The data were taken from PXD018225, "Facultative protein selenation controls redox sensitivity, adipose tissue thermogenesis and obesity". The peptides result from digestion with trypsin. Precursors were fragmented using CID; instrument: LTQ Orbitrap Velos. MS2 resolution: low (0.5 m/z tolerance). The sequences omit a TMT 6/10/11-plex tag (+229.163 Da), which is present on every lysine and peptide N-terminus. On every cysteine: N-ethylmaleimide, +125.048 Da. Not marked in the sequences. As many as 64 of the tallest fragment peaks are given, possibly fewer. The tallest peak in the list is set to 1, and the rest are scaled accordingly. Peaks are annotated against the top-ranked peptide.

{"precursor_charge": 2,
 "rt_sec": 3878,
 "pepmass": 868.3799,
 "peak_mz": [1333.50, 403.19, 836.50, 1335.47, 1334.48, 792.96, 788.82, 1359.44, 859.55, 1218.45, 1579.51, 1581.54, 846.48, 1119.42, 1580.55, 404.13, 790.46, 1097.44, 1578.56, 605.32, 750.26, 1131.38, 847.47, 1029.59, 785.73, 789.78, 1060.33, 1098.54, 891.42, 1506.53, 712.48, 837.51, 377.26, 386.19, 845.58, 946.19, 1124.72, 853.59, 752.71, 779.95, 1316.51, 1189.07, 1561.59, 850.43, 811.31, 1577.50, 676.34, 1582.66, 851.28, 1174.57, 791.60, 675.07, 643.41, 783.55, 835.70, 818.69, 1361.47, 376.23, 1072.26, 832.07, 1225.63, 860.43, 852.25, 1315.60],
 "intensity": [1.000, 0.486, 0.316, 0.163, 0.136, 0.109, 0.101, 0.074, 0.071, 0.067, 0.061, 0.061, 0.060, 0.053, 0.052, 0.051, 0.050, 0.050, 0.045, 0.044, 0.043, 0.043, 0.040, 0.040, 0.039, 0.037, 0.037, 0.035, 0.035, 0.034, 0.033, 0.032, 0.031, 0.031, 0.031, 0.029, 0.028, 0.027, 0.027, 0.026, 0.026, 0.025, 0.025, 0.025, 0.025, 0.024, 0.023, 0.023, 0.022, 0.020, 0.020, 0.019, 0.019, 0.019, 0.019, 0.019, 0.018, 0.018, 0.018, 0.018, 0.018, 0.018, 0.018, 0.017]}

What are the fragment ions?
- 403.19: y(2) +CR
- 1060.33: y(7)
- 1131.38: y(8) +A
- 1359.44: y(9) +C
- 377.26: b(1) +F
- 605.32: b(2) +C
- 676.34: b(3) +A
- 790.46: b(4) +N
- 891.42: b(5) +T
- 1119.42: b(6) +C
- 1218.45: b(7) +V
- 1333.50: b(8) +D
- 1561.59: b(9) +C
- 386.19: y(2)-NH3
- 1315.60: b(8)-H2O
- 1316.51: b(8)-NH3
- 404.13: y(2) M+1
- 791.60: b(4) M+1
- 1334.48: b(8) M+1

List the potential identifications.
{"FCANTCVDCR": "99%"}

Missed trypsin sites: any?
Zero missed sites.

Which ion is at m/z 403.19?
The identity of the m/z 403.19 peak is y(2): the last 2 residues (CR), charge 1+.

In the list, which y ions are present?
y2, y7, y8 and y9.